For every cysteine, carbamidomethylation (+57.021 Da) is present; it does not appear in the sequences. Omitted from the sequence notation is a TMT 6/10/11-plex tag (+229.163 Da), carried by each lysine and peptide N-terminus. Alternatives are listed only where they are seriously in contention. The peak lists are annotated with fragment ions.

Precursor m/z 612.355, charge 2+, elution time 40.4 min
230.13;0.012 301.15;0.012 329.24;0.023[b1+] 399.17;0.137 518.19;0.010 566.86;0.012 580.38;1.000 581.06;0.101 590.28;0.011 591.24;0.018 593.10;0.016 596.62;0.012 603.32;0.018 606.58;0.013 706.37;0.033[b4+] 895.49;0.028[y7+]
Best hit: VYTLPM(+15.99)VR (90%)
PTMs: oxidation on M6; Theoretical neutral mass: 1222.6947 Da; Share of listed intensity explained: 6%; Cleavages seen: 2 of 7; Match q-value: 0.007; Stretches of unproven order: Y2-L4, P5-R8

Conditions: Species listed for the study: Homo sapiens and Mus musculus. Recorded for this sample: material: sorted blood reticulocytes; method: TMT multiplexed, SPS-MS3 with FAIMS; fraction: BPRP fraction 04. Digestion: trypsin. Precursor fragmentation: CID. MS2 resolution: low (0.5 m/z tolerance).